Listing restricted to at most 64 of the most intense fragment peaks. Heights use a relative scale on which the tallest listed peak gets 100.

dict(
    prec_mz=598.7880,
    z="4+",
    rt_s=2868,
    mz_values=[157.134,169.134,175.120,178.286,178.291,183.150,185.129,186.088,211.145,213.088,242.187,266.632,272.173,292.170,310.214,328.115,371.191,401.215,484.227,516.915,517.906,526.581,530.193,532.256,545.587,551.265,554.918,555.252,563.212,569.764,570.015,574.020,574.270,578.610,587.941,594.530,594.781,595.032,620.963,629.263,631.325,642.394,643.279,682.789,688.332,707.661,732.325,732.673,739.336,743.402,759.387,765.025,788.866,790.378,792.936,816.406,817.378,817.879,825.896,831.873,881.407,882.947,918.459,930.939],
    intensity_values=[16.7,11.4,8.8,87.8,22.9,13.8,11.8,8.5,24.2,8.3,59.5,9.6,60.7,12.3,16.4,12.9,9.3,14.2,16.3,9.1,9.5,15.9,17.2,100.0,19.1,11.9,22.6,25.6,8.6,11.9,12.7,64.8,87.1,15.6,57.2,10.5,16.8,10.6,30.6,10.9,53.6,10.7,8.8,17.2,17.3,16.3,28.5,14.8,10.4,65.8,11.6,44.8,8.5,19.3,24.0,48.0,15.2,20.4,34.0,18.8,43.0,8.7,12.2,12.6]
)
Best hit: VPDDMAIAGFHGHDIGQVMEPR (prob. 99%)
Modifications: none
Chemical formula: C103H158N30O32S2
Calculated monoisotopic mass: 2391.1100 Da
Bond coverage: 14 of 21
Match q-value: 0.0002
Species: Escherichia coli
Precursor neutral mass: 2391.123 Da
Order not fixed by the main ion series: D3-A6, G9-F10, H11-D14
Interpreted peaks: 157.134 int AI-28 | 169.134 a2 | 175.120 y1 | 185.129 int AI | 186.088 int GQ | 213.088 int PD | 266.632 y4^2+ | 272.173 y2 | 328.115 int PDD | 371.191 y6-18^2+ | 401.215 y3 | 530.193 int PDDMA | 532.256 y4 | 574.020 y21^4+ | 574.270 y21^4+ iso1 | 587.941 b17^3+ | 594.530 parent-17^4+ | 594.781 parent-17^4+ iso1 | 595.032 parent-17^4+ iso2 | 620.963 b18^3+ | 629.263 b6 | 631.325 y5 | 643.279 int PDDMAI | 688.332 y12^2+ | 707.661 b20^3+ | 732.325 b14^2+ | 732.673 y20^3+ | 759.387 y6 | 765.025 y21^3+ | 788.866 b15^2+ | 790.378 y14^2+ | 816.406 y7 | 817.378 b16^2+ | 817.879 b16^2+ iso1 | 825.896 y15^2+ | 881.407 b17^2+ | 930.939 b18^2+

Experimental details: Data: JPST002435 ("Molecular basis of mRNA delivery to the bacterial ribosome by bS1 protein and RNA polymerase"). The sample is from Escherichia coli. Sample conditions: fraction: peptide SEC fraction 7. Digestion was done with trypsin. Acquisition: HCD on Orbitrap Fusion Lumos.